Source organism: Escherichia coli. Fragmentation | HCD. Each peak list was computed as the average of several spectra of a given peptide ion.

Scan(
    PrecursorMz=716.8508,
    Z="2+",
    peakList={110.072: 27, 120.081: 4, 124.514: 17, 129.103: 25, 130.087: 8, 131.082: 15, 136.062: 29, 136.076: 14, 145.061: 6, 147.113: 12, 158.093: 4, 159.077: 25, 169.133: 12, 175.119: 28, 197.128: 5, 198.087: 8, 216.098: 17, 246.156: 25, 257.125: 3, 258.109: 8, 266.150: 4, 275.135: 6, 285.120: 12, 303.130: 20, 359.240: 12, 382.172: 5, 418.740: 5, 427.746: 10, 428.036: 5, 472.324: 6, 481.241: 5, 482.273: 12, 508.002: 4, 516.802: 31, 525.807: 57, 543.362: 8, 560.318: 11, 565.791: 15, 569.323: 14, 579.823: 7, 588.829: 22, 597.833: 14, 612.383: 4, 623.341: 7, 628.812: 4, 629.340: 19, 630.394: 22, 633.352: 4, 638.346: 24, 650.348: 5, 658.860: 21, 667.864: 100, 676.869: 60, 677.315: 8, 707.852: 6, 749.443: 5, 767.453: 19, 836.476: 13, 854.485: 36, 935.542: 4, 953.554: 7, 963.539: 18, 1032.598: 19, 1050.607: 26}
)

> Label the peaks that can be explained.
175.119 = y1 +R | 246.156 = y2 +A | 359.240 = y3 +I | 472.324 = y4 +L | 543.362 = y5 +A | 630.394 = y6 +S | 767.453 = y7 +H | 854.485 = y8 +S | 427.746 = y8²⁺ | 953.554 = y9 +V | 1050.607 = y10 +P | 525.807 = y10²⁺ | 159.077 = b2 +SA | 216.098 = b3 +G | 158.093 = y1-NH3 | 612.383 = y6-H2O | 749.443 = y7-H2O | 836.476 = y8-H2O | 418.740 = y8-H2O²⁺ | 935.542 = y9-H2O | 1032.598 = y10-H2O | 516.802 = y10-H2O²⁺ | 560.318 = y11-H3PO4²⁺ | 588.829 = y12-H3PO4²⁺ | 628.812 = y12-H2O²⁺ | 198.087 = b3-H2O | 285.120 = b4-H3PO4 | 382.172 = b5-H3PO4 | 481.241 = b6-H3PO4 | 131.082 = a2 | 667.864 = parent-H3PO4²⁺ | 707.852 = parent-H2O²⁺ | 169.133 = PV-CO internal | 197.128 = PV internal | 110.072 = imm(H)

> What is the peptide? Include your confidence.
SAGS[Phospho]PVSHSALIAR
P(correct): 95%

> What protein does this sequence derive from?
PEP-dependent dihydroxyacetone kinase, phosphoryl donor subunit DhaM (dhaM, P37349), residues 423 to 436.

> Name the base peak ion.
What appears at m/z 667.864 is parent-H3PO4²⁺, namely the whole peptide after loss of phosphoric acid.

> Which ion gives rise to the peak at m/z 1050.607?
Identity of m/z 1050.607: y10 - the last 10 residues (PVSHSALIAR), charge 1+.

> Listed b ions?
b2 and b3.